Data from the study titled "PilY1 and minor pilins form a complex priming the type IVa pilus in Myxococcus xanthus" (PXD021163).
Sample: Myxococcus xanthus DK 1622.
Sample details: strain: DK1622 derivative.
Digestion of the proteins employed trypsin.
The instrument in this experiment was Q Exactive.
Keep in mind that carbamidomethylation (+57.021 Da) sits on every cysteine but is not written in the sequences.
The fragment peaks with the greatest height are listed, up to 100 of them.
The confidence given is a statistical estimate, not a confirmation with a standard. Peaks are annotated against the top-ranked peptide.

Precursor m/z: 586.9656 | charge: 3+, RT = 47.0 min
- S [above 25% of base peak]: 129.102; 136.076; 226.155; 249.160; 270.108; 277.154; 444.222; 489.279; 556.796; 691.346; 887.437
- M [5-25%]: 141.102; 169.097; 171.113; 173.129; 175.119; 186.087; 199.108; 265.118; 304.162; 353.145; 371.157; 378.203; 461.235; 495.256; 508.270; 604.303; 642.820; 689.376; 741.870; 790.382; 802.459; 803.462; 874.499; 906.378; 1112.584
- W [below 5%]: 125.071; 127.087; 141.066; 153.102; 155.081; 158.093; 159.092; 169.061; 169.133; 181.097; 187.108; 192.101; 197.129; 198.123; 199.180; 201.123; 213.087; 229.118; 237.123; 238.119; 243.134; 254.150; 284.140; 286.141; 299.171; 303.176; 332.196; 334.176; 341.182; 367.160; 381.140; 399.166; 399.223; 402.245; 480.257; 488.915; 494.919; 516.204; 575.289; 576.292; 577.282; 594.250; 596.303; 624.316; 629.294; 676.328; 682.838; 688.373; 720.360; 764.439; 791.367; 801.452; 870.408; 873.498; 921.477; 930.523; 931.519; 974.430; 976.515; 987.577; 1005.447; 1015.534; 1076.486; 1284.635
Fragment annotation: 175.119 [y1], 303.176 [y2], 402.245 [y3], 489.279 [y4], 604.303 [y5], 790.382 [y6], 887.437 [y7], 444.222 [y7^2], 1015.534 [y8], 508.270 [y8^2], 1112.584 [y9], 556.796 [y9^2], 1284.635 [y11], 642.820 [y11^2], 691.346 [y12^2], 461.235 [y12^3], 741.870 [y13^2], 494.919 [y13^3], 277.154 [b2], 378.203 [b3], 158.093 [y1-NH3], 870.408 [y7-NH3], 682.838 [y12-NH3^2], 629.294 [b6-H2O], 249.160 [a2], 127.087 [internal PG-CO], 155.081 [internal PG], 169.097 [internal SV-H2O], 171.113 [internal TP-CO], 181.097 [internal TP-H2O], 187.108 [internal SV], 199.108 [internal TP], 213.087 [internal DP], 226.155 [internal PK], 237.123 [internal YT-CO], 265.118 [internal YT], 270.108 [internal PGD], 284.140 [internal PW], 341.182 [internal DPK], 367.160 [internal PGDP], 371.157 [internal TPGD], 399.166 [internal PWD], 495.256 [internal PGDPK], 624.316 [internal PKPWD], 136.076 [immonium Y], 159.092 [immonium W]
Rank 1: LYTPGDPKPWDSVQR (confidence 0.99)
Modifications: none
Formula: C80H119N21O24
From protein: Uncharacterized protein (MXAN_4289, Q1D4F9)
Neutral mass: 1757.875 Da
Order taken from the database: L1-Y2, G5-D6